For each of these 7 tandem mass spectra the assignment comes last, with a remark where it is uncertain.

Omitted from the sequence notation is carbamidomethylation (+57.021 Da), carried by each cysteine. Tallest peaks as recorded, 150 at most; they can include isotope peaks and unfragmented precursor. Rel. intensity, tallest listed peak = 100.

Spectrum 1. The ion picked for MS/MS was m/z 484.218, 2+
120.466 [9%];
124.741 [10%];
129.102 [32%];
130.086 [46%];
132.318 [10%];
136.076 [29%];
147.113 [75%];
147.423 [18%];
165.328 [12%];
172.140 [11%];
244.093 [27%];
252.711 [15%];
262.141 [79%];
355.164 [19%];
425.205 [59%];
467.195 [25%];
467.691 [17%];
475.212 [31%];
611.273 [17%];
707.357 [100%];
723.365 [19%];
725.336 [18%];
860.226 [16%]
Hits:
- QNNWYDK (prob. 95%)
Chemical formula: C43H58N12O14; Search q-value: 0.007
Fragment matches:
  129.102 y(1)-H2O
  130.086 y(1)-NH3
  136.076 imm. Y
  147.113 y(1)
  262.141 y(2)
  425.205 y(3)
  475.212 prec-H2O++
  611.273 y(4)
  725.336 y(5)

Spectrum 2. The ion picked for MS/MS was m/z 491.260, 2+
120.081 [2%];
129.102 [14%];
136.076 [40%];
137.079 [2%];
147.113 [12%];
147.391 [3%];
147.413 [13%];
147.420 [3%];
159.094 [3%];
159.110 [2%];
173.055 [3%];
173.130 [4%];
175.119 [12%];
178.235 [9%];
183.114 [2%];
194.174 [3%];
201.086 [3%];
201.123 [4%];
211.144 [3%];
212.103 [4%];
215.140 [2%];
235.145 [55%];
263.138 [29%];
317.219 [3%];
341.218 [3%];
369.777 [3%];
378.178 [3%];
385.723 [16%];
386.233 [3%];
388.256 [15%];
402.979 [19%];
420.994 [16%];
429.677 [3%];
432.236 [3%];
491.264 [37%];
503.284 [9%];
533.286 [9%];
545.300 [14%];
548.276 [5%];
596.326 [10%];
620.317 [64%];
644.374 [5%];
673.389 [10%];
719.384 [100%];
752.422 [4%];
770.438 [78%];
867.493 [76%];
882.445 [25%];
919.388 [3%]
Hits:
- VYVSTWAR (prob. 95%)
Chemical formula: C46H68N12O12; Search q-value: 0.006
Fragment matches:
  136.076 imm. Y
  137.079 imm. Y isotope
  159.094 imm. W
  175.119 y(1)
  235.145 a(2)
  263.138 b(2)
  432.236 y(3)
  491.264 prec++
  533.286 y(4)
  620.317 y(5)
  719.384 y(6)
  882.445 y(7)

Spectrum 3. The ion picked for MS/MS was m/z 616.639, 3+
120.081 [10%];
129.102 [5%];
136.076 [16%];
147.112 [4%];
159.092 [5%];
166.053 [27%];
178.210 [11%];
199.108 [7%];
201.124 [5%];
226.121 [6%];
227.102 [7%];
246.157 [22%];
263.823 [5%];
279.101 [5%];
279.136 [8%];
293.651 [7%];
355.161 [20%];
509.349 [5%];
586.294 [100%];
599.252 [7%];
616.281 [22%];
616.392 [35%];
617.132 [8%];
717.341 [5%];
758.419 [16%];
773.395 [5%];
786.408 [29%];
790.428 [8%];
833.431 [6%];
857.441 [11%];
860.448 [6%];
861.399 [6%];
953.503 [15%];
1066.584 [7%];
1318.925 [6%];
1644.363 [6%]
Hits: unknown

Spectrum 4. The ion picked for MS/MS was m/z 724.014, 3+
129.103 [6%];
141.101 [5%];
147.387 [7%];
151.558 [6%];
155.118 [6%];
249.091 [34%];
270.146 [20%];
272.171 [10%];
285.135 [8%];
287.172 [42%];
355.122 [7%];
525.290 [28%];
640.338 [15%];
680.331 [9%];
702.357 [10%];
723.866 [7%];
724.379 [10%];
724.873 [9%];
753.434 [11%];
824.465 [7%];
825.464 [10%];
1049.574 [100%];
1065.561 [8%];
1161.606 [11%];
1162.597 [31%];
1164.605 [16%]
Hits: no confident match

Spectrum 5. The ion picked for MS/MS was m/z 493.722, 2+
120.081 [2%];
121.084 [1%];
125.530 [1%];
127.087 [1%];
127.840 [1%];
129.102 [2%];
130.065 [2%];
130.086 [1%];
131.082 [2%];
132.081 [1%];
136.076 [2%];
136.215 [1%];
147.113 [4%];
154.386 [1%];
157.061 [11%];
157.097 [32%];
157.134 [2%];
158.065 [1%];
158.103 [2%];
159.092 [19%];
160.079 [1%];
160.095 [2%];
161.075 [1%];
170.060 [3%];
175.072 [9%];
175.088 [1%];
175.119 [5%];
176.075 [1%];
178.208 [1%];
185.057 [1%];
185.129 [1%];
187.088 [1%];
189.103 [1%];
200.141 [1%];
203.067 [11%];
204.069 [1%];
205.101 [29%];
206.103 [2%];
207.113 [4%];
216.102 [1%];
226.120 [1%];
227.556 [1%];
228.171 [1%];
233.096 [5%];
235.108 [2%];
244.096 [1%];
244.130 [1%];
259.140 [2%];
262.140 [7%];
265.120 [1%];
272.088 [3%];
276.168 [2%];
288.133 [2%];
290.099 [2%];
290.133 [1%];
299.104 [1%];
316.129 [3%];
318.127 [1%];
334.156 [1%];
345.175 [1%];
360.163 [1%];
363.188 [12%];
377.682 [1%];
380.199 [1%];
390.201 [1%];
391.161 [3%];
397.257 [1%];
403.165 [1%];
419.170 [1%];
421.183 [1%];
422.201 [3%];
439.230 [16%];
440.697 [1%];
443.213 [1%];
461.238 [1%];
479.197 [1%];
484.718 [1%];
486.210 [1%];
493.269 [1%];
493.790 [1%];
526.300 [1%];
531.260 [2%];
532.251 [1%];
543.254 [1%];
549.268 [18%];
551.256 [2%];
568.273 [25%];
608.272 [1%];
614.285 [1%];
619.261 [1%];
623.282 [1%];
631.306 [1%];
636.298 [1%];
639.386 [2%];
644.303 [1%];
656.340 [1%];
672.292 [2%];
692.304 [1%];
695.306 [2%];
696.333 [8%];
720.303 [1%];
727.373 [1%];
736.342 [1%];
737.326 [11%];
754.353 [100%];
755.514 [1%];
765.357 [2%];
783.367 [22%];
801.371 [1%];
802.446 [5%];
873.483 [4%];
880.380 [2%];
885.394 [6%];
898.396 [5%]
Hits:
- TMWEYTR (prob. 98%)
Chemical formula: C44H63N11O13S; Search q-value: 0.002
Fragment matches:
  136.076 imm. Y
  159.092 imm. W
  160.095 imm. W isotope
  175.119 y(1)
  205.101 a(2)
  206.103 a(2) isotope
  233.096 b(2)
  259.140 y(2)-NH3
  265.120 internal YT
  276.168 y(2)
  288.133 internal WE-CO
  290.133 internal MW-CO
  316.129 internal WE
  318.127 internal MW
  377.682 y(5)++
  422.201 y(3)-NH3
  439.230 y(3)
  484.718 prec-H2O++
  568.273 y(4)
  736.342 y(5)-H2O
  737.326 y(5)-NH3
  754.353 y(5)
  885.394 y(6)

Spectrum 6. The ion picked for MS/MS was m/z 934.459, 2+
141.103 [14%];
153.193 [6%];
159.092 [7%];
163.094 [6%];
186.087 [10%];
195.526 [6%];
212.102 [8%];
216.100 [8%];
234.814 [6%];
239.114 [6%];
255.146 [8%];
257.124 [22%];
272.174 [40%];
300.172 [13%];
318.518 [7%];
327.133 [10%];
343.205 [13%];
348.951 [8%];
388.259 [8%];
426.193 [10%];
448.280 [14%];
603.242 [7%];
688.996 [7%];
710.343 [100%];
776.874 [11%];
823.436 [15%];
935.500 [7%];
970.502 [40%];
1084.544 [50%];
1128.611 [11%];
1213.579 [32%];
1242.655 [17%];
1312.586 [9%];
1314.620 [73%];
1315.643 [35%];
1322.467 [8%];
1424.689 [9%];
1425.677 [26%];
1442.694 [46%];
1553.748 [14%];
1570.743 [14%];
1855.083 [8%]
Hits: no reliable match

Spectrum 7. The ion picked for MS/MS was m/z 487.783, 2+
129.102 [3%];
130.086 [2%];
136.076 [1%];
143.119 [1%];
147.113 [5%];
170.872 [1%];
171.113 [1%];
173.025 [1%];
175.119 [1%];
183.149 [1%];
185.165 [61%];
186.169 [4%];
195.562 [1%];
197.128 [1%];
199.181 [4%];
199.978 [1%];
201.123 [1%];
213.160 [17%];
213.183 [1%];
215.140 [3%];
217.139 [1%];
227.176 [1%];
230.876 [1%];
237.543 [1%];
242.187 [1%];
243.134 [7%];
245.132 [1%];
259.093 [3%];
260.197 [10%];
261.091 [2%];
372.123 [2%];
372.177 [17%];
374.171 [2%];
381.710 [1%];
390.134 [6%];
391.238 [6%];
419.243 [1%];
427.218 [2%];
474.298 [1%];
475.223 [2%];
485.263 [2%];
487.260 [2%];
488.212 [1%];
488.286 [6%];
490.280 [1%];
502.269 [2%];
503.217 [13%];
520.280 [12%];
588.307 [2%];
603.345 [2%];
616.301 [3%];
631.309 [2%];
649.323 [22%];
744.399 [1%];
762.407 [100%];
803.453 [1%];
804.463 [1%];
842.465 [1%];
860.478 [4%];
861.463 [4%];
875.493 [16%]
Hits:
- VIIEEMLK (prob. 99%)
Chemical formula: C44H79N9O13S; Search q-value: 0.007
Fragment matches:
  129.102 y(1)-H2O
  130.086 y(1)-NH3
  147.113 y(1)
  185.165 a(2)
  186.169 a(2) isotope
  199.181 internal II-CO
  213.160 b(2)
  215.140 internal IE-CO
  217.139 internal ML-CO
  227.176 internal II
  242.187 y(2)-H2O
  243.134 internal IE
  245.132 internal ML
  259.093 internal EE
  260.197 y(2)
  261.091 internal EM
  372.123 internal EEM-H2O
  372.177 internal IEE
  381.710 y(6)++
  390.134 internal EEM
  391.238 y(3)
  485.263 internal IIEE
  502.269 y(4)-H2O
  503.217 internal IEEM
  520.280 y(4)
  631.309 y(5)-H2O
  649.323 y(5)
  744.399 y(6)-H2O
  762.407 y(6)
  875.493 y(7)

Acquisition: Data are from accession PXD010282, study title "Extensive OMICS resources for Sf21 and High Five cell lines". Species listed for the study: Spodoptera frugiperda and Trichoplusia ni. The peptides come from proteins digested with trypsin. Fragment m/z values are singly charged equivalents where a charge could be assigned, and as recorded otherwise.